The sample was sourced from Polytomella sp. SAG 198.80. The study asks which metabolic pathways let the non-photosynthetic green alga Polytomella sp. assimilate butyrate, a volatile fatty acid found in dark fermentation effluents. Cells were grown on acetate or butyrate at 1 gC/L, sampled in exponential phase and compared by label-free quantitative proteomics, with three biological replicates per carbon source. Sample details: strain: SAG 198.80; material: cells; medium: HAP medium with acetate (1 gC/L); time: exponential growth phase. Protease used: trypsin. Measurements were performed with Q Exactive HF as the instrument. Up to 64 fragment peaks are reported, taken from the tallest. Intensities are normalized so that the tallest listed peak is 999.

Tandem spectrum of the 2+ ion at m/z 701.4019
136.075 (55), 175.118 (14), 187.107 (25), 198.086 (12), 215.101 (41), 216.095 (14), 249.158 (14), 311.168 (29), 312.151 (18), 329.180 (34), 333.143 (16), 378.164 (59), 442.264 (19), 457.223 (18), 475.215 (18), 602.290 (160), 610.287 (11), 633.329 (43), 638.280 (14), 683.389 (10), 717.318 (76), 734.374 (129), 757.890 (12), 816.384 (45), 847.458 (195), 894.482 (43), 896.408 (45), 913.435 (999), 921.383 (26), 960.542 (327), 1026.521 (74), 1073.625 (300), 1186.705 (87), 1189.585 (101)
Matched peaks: 175.12 is y1, 198.09 is b2-H2O, 216.10 is b2, 311.17 is b3-H2O, 312.15 is b3-NH3, 329.18 is b3, 442.26 is b4, 633.33 is y6, 734.37 is y7, 847.46 is y8, 960.54 is y9, 1073.63 is y10, 1186.71 is y11
Rank 1: NTIIILTSNLGSR
Match confidence: 0.99
Calculated monoisotopic mass: 1400.7987 Da
Precursor error: -6.8 ppm
Explained intensity: 40%
Cleavages seen: 7 of 12
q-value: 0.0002
From protein: Uncharacterized protein (PPAR00522_LOCUS10826, A0A7S0UX72)
Residues: 489-501
Precursor neutral mass: 1400.789 Da
Stretches of unproven order: N1-T2, S8-S12